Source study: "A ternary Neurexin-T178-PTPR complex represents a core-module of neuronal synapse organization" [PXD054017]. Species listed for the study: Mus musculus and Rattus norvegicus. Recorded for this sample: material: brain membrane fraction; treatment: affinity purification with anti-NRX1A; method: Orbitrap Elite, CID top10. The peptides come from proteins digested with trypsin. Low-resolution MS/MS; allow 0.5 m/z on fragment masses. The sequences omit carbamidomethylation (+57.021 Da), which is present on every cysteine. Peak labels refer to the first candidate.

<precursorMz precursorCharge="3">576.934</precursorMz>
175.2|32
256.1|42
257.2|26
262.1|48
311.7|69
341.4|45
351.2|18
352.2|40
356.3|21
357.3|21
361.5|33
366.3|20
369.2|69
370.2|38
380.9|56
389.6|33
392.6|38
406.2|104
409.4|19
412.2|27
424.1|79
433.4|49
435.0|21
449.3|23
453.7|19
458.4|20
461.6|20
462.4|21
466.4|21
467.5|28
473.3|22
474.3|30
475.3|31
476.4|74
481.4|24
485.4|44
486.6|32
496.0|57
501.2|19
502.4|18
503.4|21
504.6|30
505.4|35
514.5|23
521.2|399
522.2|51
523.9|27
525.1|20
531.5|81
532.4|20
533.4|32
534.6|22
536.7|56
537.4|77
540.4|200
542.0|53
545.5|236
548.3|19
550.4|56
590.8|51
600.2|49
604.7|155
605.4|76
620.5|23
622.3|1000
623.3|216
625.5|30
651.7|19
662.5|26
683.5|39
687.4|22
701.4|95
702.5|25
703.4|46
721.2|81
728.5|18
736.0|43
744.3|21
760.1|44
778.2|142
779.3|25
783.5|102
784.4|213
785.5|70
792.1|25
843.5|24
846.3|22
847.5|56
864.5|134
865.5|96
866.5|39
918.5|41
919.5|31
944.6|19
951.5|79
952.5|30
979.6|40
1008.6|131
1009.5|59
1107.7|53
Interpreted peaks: 175.2: y1; 406.2: y3; 521.2: y4; 622.3: y5; 721.2: y6; 687.4: y12^2; 356.3: b4; 485.4: b5; 701.4: b7; 864.5: b8; 951.5: b9; 1008.6: b10; 1107.7: b11; 604.7: b12^2; 703.4: y6-18; 545.5: b11-18^2; 778.2: b15^2 or y7; 522.2: y4 iso1; 623.3: y5 iso1; 702.5: b7 iso1; 952.5: b9 iso1; 1009.5: b10 iso1
Top candidate: KGLGEDTYSGVTDCAR (very strong, 99%)
PTMs: only the fixed ones | Elemental formula: C70H113N21O28S | Cleavages seen: 10 of 15 | Protein match: Mitochondrial glutamate carrier 2 (Slc25a18, Q9DB41) | Observed mass: 1727.780 Da | Stretches of unproven order: K1-G4, D6-T7, C14-A15